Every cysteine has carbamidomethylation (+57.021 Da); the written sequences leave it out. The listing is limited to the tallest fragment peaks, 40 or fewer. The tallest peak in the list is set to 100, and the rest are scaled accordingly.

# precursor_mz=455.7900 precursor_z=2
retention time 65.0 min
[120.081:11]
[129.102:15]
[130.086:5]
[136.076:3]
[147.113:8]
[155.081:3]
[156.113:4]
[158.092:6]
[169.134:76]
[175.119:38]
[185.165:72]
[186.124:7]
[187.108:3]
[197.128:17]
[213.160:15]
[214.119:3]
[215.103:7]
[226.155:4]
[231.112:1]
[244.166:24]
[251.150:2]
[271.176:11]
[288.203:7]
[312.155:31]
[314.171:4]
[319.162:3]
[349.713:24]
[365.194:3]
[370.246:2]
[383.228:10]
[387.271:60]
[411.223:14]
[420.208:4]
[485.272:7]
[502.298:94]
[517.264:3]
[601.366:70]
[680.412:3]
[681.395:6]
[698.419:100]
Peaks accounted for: 175.119 is y(1) +R, 288.203 is y(2) +L, 387.271 is y(3) +V, 502.298 is y(4) +D, 601.366 is y(5) +V, 698.419 is y(6) +P, 349.713 is y(6)++, 213.160 is b(2) +VL, 158.092 is y(1)-NH3, 271.176 is y(2)-NH3, 370.246 is y(3)-NH3, 485.272 is y(4)-NH3, 680.412 is y(6)-H2O, 681.395 is y(6)-NH3, 185.165 is a(2), 169.134 is internal PV-CO, 187.108 is internal VD-CO, 197.128 is internal PV, 215.103 is internal VD, 312.155 is internal PVD, 314.171 is internal VDV, 411.223 is internal PVDV
Top hit: VLPVDVLR (99%)
Mods: none; Molecular formula: C42H75N11O11; Monoisotopic mass: 909.5648 Da; Share of listed intensity explained: 86%; Cleavages seen: 6 of 7; Protein: Glycine reductase complex selenoprotein GrdB2 (grdB-2, Q73KU8); Protein positions: 288-295; Organism: Treponema denticola

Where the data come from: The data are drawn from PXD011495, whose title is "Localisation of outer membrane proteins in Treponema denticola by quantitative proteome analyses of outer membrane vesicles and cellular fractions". Derived from Treponema denticola ATCC 35405. Experimental condition: strain: ATCC 35405. Enzyme used for proteolysis: trypsin. Mass spectrometer: Q Exactive.